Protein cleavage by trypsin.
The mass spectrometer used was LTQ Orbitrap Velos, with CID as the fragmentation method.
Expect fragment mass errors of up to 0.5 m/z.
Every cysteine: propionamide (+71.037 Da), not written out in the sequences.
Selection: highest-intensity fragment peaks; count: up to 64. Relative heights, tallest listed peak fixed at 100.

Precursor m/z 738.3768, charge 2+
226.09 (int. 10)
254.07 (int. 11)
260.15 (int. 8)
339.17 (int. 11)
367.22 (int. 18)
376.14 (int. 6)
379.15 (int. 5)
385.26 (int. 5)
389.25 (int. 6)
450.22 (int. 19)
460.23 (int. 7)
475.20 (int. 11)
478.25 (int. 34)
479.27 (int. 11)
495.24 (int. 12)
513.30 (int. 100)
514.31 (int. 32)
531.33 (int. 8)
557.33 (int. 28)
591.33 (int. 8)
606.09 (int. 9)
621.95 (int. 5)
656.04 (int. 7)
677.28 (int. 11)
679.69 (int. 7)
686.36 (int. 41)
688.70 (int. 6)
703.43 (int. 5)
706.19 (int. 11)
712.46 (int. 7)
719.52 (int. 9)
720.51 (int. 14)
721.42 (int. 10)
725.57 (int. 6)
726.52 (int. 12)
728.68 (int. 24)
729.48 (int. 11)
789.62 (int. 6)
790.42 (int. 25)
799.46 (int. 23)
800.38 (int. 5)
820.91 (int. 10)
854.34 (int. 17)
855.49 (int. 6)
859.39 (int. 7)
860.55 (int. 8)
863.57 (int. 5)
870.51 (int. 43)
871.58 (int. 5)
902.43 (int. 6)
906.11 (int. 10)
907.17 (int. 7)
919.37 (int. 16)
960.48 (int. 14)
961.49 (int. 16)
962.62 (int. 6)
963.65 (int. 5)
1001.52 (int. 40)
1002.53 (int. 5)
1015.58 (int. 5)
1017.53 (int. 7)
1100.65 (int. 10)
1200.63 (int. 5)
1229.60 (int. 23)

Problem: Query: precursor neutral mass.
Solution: First m/z − 1.00728, then × 2: 1474.739 Da.

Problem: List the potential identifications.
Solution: VM[+15.9949]EVMAIEPLAEK
Est. probability: 0.99
Close rivals: -

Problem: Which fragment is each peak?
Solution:
- b(3), 376.14
- y(4), 460.23
- b(4), 475.20
- y(5), 557.33
- b(6), 677.28
- y(6), 686.36
- b(7), 790.42
- y(7), 799.46
- y(7) 13C, 800.38
- y(8), 870.51
- y(8) 13C, 871.58
- b(8)-NH3, 902.43
- b(8), 919.37
- y(9), 1001.52
- y(9) 13C, 1002.53
- y(10), 1100.65
- b(11), 1200.63
- y(11), 1229.60

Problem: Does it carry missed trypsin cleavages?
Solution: Count: 0.

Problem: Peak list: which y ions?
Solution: y4, y5, y6, y7, y8, y9, y10 and y11.

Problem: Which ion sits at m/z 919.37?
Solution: The ion observed at m/z 919.37 is b(8). It represents the first 8 residues (VMEVMAIE), charge 1+.

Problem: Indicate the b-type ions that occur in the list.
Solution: b3, b4, b6, b7, b8 and b11.